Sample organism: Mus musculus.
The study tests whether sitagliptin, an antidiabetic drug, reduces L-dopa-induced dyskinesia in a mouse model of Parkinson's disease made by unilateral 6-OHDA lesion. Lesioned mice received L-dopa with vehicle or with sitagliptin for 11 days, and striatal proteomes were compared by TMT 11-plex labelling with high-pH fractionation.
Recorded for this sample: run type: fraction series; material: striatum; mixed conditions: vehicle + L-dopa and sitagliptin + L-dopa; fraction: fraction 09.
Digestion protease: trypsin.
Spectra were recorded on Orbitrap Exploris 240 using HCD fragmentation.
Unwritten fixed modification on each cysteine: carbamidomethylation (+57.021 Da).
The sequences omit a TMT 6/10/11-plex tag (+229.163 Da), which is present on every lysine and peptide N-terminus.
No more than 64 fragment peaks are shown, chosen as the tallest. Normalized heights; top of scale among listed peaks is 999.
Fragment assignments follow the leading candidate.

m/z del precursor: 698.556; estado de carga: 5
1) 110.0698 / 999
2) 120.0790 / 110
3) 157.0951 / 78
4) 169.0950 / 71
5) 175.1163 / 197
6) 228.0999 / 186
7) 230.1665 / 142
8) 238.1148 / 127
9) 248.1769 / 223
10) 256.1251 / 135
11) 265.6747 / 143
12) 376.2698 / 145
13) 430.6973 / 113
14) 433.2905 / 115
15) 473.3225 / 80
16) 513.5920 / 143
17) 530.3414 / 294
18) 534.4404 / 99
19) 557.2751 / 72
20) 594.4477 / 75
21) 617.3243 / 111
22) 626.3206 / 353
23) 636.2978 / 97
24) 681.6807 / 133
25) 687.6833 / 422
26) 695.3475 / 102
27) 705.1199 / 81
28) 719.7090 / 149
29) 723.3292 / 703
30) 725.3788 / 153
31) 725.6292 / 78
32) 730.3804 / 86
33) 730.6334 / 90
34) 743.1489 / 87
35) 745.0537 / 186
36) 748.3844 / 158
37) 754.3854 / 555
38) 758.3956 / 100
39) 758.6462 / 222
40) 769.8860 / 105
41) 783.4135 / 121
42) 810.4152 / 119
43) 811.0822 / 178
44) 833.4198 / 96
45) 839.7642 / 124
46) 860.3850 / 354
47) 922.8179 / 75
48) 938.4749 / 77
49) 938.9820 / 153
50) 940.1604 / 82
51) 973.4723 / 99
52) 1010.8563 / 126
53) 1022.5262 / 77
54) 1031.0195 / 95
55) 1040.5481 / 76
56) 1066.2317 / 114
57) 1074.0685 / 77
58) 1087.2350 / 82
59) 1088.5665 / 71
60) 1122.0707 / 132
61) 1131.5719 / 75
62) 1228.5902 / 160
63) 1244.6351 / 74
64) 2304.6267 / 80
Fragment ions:
imm. H 110.0698
imm. F 120.0790
internal-PA 169.0950
y1 175.1163
whole tag 230.1665
internal-SPA-18 238.1148
internal-SPA 256.1251
y7(2+) 430.6973
b12(3+) 513.5920
b15(3+) 626.3206
y5 636.2978
b17(3+) 687.6833
y6 723.3292
b18(3+) 725.3788
b19(3+) 754.3854
b12(2+) 769.8860
b21(3+) 810.4152
y7 860.3850
b24(3+) 922.8179
b15(2+) 938.9820
y8 973.4723
b17(2+) 1031.0195
b19-18(2+) 1122.0707
y11 1228.5902
Peptide call: QGRDANPTPTRDLPQPSLSPASLHSQGFER
Chance of being right: 90%
Formula: C146[13C]4H239N46[15N]O49; Matched intensity: 55%; Bonds covered: 11 of 29; Protein: Oxysterol-binding protein-related protein 8 (Osbpl8, B9EJ86); Organism: Mus musculus; Stretches of unproven order: Q1-D12, L13-Q15, P16-S17, P20-A21, Q26-E29